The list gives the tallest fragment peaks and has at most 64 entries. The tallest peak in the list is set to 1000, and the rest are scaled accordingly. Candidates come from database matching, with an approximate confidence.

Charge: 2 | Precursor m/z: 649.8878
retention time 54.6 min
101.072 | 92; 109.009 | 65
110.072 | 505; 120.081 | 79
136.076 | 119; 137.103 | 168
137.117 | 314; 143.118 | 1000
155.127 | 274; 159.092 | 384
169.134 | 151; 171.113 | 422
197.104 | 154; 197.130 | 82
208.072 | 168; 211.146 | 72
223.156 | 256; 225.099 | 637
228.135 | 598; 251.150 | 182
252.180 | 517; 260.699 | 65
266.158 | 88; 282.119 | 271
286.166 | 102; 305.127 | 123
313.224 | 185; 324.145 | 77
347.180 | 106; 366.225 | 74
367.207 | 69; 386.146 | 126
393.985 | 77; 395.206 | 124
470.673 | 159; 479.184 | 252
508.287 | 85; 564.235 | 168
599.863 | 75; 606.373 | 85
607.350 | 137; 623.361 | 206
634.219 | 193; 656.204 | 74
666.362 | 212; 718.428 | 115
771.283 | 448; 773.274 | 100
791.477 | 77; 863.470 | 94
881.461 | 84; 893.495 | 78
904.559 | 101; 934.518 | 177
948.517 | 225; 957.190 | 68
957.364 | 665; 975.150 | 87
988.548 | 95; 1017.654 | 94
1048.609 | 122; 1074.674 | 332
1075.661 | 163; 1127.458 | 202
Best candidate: SHGLLVQQALPK[Label:13C(6)15N(2)]
Posterior probability: 0.99
Modifications: a heavy SILAC label on K12
Chemical formula: C52[13C]6H99N15[15N]2O16
Precursor error: +1.0 ppm
Bond coverage: 10 of 11
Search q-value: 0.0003
Taxon: Homo sapiens
Measured neutral mass: 1297.761 Da
Peak assignments: Q immonium = 101.07 | H immonium = 110.07 | y1-H2O = 137.12 | y1 = 155.13 | a2 = 197.10 | b2 = 225.10 | y2 = 252.18 | b3 = 282.12 | a4 = 367.21 | b4 = 395.21 | b5 = 508.29 | y11++ = 606.37 | b6 = 607.35 | y7 = 791.48 | b8 = 863.47 | y8 = 904.56 | b9 = 934.52 | y9 = 1017.65 | y10 = 1074.67

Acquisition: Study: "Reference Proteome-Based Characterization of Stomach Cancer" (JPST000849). Sample from Homo sapiens. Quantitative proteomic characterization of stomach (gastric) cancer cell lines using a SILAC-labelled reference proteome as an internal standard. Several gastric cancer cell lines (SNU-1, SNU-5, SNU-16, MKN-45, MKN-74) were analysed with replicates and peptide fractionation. Recorded for this sample: strain: SNU-1; material: cells; health: stomach cancer; fraction: fraction 7. Enzyme used for proteolysis: trypsin. Measured on Q Exactive (HCD).